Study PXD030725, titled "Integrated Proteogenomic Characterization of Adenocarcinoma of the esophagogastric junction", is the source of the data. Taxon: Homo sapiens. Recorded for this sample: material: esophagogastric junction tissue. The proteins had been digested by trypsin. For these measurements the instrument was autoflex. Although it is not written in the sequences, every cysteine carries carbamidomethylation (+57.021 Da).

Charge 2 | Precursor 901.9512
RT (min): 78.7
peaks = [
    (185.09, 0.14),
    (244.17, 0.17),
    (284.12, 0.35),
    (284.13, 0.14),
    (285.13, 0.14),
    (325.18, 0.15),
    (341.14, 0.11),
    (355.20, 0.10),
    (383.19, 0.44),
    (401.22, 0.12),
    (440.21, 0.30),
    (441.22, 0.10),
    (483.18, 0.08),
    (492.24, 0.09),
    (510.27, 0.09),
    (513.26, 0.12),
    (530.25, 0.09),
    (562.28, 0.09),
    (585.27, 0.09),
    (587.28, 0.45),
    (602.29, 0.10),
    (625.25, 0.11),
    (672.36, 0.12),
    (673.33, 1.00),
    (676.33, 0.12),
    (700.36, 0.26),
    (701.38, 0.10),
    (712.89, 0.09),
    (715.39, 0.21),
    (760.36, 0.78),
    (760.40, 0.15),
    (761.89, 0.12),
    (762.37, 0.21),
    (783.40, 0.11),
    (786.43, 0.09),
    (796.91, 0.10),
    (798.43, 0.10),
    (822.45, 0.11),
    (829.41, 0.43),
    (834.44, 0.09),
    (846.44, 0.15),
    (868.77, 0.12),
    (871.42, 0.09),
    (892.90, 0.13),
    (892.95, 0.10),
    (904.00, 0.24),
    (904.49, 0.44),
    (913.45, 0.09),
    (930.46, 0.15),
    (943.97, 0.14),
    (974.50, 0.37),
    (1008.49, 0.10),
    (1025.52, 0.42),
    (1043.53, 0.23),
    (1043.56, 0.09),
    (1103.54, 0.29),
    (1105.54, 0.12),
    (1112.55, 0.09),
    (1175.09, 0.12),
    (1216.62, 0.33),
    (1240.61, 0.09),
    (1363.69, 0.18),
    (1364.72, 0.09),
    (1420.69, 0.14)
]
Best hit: DPAVGFLETISPGYSIH
Estimated confidence: confident, 98%
Mods: none
Cleavages seen: 9 of 16
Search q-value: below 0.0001
Source protein: Lysosomal acid glucosylceramidase (GBA1, P04062)
Location: 513-529
Neutral mass: 1801.888 Da
Fragment ions: 673.33 -> y6+, 760.36 -> y7+, 974.50 -> y9+, 1103.54 -> y10+, 1216.62 -> y11+, 1363.69 -> y12+, 1420.69 -> y13+, 760.40 -> y14++, 284.12 -> b3+, 383.19 -> b4+, 440.21 -> b5+, 587.28 -> b6+, 700.36 -> b7+, 829.41 -> b8+, 930.46 -> b9+, 1043.53 -> b10+, 1025.52 -> b10-H2O+, 1112.55 -> b11-H2O+, 185.09 -> a2+, 355.20 -> a4+, 892.95 -> precursor-H2O++